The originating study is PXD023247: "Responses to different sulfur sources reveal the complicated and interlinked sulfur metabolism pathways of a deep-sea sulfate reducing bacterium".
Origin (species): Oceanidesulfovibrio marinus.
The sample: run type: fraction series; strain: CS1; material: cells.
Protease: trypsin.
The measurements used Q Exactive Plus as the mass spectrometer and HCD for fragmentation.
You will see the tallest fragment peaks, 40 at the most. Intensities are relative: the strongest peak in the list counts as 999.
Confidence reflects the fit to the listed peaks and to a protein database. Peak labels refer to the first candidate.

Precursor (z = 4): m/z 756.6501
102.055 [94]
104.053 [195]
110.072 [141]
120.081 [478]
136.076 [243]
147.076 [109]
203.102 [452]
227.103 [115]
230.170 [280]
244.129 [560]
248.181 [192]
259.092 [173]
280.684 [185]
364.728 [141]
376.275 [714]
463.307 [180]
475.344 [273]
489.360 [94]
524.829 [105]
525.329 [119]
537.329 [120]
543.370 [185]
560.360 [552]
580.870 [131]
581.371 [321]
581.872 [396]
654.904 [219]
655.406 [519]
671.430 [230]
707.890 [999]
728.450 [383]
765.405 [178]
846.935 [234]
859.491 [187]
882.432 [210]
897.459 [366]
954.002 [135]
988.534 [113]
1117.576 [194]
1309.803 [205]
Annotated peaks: 376.275 y1 +K(tmt), 475.344 y2 +V, 537.329 y7^2, 707.890 y10^2 +PED, 765.405 y11^2 +D, 846.935 y12^2 +Y, 897.459 y13^2 +T, 954.002 y14^2 +L, 543.370 b3 +(tmt)-SLL, 671.430 b4 +Q, 728.450 b5 +G, 859.491 b6 +M, 988.534 b7 +E, 1117.576 b8 +E, 227.103 int PE, 259.092 int EE, 102.055 imm. E, 104.053 imm. M, 136.076 imm. Y, 230.170 cleaved tag
Peptide: (tmt)-SLLQGMEELTYDPEDREEALVK(tmt) - 0.99
Mods: a TMT 6/10/11-plex tag on the N-terminus and a TMT 6/10/11-plex tag on K22; Molecular formula: C126[13C]8H217N29[15N]2O45S; Calculated monoisotopic mass: 3022.5575 Da; Bond coverage: 13 of 21; Residues whose order the peaks leave open: S1-L3, P13-D15, R16-L20